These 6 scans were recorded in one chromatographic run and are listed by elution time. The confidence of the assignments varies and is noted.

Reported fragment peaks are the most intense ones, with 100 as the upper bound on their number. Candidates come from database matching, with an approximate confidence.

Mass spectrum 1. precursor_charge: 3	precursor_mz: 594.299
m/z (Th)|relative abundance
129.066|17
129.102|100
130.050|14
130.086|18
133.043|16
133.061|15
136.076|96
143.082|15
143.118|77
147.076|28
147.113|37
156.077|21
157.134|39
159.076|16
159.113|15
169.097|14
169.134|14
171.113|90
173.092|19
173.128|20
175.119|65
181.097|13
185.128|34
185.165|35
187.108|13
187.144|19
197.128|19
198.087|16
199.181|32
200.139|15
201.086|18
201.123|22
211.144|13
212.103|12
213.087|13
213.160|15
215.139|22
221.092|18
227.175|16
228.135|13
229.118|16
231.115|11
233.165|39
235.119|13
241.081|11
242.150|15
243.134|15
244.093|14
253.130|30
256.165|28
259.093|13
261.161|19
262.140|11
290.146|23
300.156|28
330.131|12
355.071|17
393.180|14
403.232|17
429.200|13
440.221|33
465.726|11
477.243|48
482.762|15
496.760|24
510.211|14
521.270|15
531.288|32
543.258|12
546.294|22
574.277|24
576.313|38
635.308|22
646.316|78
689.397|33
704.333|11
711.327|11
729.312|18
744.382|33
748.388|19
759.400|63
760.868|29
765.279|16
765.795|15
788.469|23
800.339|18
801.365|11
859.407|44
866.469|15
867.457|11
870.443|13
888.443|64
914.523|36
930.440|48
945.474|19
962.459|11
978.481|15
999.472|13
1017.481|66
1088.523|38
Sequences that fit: no confident match

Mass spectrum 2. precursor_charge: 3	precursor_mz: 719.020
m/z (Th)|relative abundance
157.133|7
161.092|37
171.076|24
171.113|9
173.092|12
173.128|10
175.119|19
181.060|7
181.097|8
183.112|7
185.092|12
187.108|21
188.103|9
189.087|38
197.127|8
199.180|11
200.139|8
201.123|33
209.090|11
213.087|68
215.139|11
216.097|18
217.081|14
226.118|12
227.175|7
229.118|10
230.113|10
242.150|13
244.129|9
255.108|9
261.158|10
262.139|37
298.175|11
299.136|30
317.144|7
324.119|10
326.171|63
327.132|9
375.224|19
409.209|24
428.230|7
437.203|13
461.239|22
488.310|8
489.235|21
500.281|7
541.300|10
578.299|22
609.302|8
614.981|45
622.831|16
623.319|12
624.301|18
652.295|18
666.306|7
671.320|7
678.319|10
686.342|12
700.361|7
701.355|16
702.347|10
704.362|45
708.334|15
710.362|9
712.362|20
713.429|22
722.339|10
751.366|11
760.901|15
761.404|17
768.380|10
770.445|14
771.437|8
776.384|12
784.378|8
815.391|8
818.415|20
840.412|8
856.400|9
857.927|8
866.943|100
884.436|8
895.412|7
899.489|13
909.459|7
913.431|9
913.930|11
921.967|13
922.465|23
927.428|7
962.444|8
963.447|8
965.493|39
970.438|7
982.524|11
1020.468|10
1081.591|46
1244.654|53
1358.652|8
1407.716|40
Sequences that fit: unknown

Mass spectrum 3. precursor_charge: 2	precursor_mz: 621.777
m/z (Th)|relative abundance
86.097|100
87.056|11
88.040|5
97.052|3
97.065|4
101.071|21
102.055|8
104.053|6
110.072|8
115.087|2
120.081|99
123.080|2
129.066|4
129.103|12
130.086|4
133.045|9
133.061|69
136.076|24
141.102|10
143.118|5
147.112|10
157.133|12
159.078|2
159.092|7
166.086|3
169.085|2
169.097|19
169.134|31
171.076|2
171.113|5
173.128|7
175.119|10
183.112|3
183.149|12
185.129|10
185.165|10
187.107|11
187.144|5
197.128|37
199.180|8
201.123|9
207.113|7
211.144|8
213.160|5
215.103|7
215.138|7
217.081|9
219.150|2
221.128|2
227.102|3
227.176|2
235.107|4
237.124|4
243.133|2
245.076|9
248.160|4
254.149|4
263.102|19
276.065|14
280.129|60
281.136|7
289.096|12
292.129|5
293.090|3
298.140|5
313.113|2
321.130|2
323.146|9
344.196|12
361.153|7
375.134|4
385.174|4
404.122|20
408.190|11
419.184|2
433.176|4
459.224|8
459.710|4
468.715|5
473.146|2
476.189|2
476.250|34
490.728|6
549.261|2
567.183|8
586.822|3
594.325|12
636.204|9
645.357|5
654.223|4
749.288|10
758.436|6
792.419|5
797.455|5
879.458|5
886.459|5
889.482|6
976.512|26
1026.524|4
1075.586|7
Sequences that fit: not identified

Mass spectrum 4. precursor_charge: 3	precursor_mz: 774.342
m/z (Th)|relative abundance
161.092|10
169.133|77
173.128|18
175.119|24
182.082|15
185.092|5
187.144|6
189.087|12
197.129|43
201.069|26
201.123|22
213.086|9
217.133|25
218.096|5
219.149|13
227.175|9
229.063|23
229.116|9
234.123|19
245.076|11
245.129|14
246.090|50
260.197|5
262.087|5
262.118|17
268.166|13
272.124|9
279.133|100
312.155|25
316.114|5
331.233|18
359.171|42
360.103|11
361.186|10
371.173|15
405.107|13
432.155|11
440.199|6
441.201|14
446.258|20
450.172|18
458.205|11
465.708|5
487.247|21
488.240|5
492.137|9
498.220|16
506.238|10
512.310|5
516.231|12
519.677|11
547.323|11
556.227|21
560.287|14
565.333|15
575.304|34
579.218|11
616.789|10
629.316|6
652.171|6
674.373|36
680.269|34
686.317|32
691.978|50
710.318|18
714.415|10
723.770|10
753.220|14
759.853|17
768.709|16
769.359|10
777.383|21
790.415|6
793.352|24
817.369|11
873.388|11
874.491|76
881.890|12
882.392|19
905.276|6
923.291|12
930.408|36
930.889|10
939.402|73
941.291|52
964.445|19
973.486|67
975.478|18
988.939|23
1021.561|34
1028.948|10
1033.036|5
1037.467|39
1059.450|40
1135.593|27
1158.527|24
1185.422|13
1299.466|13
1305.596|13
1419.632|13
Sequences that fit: {"NVSEEEDVNSVFEDNPVGGER": "30%"}
Peak assignments: 175.119 y1, 361.186 y3, 1305.596 y12, 1419.632 y13, 710.318 y13^2, 759.853 y14^2, 817.369 y15^2, 881.890 y16^2, 873.388 y16-NH3^2, 882.392 y16^2 13C

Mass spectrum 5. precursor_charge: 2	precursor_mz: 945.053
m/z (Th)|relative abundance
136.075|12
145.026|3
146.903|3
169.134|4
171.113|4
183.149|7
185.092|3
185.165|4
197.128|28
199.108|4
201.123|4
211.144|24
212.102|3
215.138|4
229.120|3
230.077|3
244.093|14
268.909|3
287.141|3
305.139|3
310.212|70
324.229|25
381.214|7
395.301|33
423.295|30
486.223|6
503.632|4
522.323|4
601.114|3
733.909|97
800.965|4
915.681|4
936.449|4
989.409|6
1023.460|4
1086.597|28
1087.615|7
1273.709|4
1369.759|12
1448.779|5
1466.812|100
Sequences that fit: {"VPLIPPSVPDSVLVDTLK": "90%"}
Modifications: none
Matched intensity: 80%
Peak assignments: 1086.597 y10, 1369.759 y13, 1466.812 y14, 733.909 y14^2, 197.128 b2, 310.212 b3, 423.295 b4, 169.134 a2, 395.301 a4, 183.149 int. PL-CO, 185.092 int. PS, 211.144 int. PL, 215.138 int. TL, 324.229 int. PLI, 381.214 int. PPSV

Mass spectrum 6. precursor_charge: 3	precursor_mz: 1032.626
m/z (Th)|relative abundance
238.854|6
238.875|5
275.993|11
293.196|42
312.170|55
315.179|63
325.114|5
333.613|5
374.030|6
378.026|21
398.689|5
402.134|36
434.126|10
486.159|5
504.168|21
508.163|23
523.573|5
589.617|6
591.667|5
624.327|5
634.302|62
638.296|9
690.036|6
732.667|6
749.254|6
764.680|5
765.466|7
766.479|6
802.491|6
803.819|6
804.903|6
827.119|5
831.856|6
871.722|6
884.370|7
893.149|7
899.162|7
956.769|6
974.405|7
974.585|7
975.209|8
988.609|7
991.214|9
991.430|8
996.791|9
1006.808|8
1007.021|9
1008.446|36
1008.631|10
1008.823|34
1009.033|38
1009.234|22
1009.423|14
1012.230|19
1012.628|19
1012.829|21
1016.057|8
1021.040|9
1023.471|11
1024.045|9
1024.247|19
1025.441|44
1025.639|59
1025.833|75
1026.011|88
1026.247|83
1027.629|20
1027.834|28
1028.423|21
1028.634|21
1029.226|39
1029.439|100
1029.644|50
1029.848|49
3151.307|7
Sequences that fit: unassigned

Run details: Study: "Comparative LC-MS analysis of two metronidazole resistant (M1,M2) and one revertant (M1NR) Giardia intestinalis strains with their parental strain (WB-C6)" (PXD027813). Taxonomy: Giardia lamblia ATCC 50803. Recorded for this sample: material: trophozoite cells; medium: TYI-S-33; strain: WB-C6; genotype: parental, metronidazole sensitive. Digested with trypsin. Acquisition: HCD on Q Exactive Plus.